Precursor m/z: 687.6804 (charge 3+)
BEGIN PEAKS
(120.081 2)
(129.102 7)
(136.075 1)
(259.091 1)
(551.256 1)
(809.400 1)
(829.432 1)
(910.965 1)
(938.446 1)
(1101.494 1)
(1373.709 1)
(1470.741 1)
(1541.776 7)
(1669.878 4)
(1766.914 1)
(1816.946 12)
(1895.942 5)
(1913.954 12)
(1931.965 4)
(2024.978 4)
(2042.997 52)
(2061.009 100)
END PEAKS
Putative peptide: EDFKALQKYEKEKFEE 99%
Chemical formula: C94H141N21O31; Mass error: +4.4 ppm; Share of listed intensity explained: 69%; Backbone bonds with an ion: 9 of 15; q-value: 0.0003; Protein: T-complex protein 1 subunit epsilon (CCT5, F1MWD3); Protein positions: 272-287; Protein's organism: Bos taurus; Observed mass: 2060.019 Da
Assignments: 120.081 immonium F; 136.075 immonium Y; 259.091 y2-H2O; 551.256 y8^2; 809.400 y6; 938.446 y7; 1470.741 y11; 1541.776 y12; 1669.878 y13; 1766.914 b14-H2O; 1816.946 y14; 1895.942 b15-H2O; 1913.954 b15; 1931.965 y15; 2061.009 precursor

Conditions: The sample was taken from Bos taurus. Cell lysis, BoLA-I depletion then BoLA-DR immunoaffinity capture (ILA-21), acid elution, RP-HPLC fractionation with odd/even pooling; nanoLC-MS/MS on PepMap C18, HCD top20 on Orbitrap Fusion Lumos or Q Exactive HF-X. Protease treatment was omitted before the peptides were measured.